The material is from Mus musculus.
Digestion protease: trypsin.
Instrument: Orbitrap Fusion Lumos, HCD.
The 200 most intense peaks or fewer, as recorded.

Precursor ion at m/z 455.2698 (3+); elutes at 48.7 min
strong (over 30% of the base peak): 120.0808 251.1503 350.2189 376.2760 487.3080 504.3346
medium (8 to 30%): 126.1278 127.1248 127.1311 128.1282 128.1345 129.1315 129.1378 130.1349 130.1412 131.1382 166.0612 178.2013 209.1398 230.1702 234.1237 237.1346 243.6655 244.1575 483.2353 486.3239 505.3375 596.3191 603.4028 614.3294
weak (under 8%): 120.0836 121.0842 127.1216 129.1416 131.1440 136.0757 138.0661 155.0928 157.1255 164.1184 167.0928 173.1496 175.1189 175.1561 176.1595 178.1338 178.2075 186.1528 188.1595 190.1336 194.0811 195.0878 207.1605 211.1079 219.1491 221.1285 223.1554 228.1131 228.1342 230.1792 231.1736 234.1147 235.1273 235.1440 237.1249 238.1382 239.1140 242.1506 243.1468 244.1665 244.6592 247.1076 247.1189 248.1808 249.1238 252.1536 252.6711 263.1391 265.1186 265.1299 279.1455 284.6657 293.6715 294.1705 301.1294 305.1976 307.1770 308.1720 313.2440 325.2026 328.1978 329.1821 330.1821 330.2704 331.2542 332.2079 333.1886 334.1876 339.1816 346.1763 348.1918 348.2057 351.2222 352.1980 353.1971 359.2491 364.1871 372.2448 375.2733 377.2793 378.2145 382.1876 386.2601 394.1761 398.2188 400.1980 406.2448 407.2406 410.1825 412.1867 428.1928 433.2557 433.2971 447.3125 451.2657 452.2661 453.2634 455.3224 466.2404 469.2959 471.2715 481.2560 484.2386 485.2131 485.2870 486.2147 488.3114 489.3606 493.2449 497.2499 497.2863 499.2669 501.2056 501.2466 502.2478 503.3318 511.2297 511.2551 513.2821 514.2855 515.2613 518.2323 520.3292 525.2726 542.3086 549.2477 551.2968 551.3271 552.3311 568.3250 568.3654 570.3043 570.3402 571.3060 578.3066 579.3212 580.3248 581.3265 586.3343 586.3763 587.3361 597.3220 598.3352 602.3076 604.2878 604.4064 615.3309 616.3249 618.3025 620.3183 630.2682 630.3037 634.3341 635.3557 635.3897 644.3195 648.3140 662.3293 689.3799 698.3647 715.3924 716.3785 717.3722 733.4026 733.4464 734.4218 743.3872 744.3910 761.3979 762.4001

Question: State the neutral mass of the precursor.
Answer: A neutral mass of 1362.788 Da follows from (m/z − 1.00728) × 3.

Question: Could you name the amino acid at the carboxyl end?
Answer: Lysine [K].

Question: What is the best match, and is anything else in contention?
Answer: IHVYTFVQK(tmt)
Posterior probability: 99%

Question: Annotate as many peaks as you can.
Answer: immonium F 120.0808 | immonium F isotope 121.0842 | tag reporter 126.1278 | tag reporter 127.1216 | tag reporter 127.1248 | tag reporter 127.1311 | tag reporter 128.1282 | tag reporter 128.1345 | tag reporter 129.1315 | tag reporter 129.1378 | tag reporter 129.1416 | tag reporter 130.1349 | tag reporter 130.1412 | tag reporter 131.1382 | tag reporter 131.1440 | immonium Y 136.0757 | internal HV-CO 209.1398 | internal TF-CO 221.1285 | a2 223.1554 | internal VQ 228.1342 | intact tag 230.1702 | intact tag isotope 231.1736 | internal VY-CO 235.1440 | internal YT-CO 237.1249 | internal HV 237.1346 | internal HV isotope 238.1382 | y2-NH3++ 244.1575 | y2-NH3++ isotope 244.6592 | internal YT-H2O 247.1076 | internal TF 249.1238 | b2 251.1503 | b2 isotope 252.1536 | y2++ 252.6711 | internal VY 263.1391 | internal YT 265.1186 | internal TFV-H2O 330.1821 | b3-H2O 332.2079 | internal VYT-H2O 346.1763 | internal TFV 348.1918 | b3 350.2189 | b3 isotope 351.2222 | y1-NH3 359.2491 | internal VYT 364.1871 | y1 376.2760 | y1 isotope 377.2793 | internal YTF-H2O 394.1761 | internal HVY 400.1980 | internal YTF 412.1867 | a4 485.2870 | y2-H2O 486.3239 | y2-NH3 487.3080 | y2-NH3 isotope 488.3114 | internal HVYT 501.2466 | internal HVYT isotope 502.2478 | y2 504.3346 | y2 isotope 505.3375 | internal VYTF 511.2551 | b4 513.2821 | b4 isotope 514.2855 | a5 586.3343 | y3-NH3 586.3763 | a5 isotope 587.3361 | b5-H2O 596.3191 | b5-H2O isotope 597.3220 | y3 603.4028 | y3 isotope 604.4064 | b5 614.3294 | b5 isotope 615.3309 | a6 733.4026 | y4-NH3 733.4464 | b6-H2O 743.3872 | b6-H2O isotope 744.3910 | b6 761.3979 | b6 isotope 762.4001